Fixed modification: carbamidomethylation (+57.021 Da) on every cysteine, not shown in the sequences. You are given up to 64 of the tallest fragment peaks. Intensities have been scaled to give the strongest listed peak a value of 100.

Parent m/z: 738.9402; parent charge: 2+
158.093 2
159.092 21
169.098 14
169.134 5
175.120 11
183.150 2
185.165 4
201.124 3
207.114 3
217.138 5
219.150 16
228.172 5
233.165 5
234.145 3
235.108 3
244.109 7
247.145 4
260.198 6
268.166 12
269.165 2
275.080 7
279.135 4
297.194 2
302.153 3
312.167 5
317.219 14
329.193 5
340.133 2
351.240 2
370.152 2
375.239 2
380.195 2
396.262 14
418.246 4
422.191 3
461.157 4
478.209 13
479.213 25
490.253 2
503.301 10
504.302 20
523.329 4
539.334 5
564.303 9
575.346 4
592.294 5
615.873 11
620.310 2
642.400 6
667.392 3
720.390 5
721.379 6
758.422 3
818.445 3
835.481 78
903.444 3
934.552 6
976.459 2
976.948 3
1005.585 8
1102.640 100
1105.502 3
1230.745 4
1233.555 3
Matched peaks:
ion	m/z
y1 +R	175.120
y3 +PG	329.193
y5 +PL	539.334
y7 +GA	667.392
y9 +PA	835.481
y9^2+	418.246
y10 +V	934.552
y11 +A	1005.585
y11^2+	503.301
y12 +P	1102.640
y13 +K	1230.745
y13^2+	615.873
b2 +FV	247.145
b3 +K	375.239
b6 +PAV	642.400
y1-17	158.093
y3-17	312.167
a2	219.150
int(PA)	169.098
int(VK)	228.172
int(PAV)	268.166
int(KPA)	297.194
int(VKPA)	396.262
Top hit: FVKPAVPAGAPLPGR, near certain
PTMs: none
Monoisotopic mass: 1475.8613 Da
Error: +3.1 ppm
Matched intensity: 59%
Bonds covered: 9 of 14
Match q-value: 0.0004

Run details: The sample originates from Bombyx mori. Experimental condition: material: whole animal; time: pupa, day 3 post-pupation; stage: pupa. Digest: trypsin. Fragmentation: HCD; instrument: Orbitrap Exploris 480.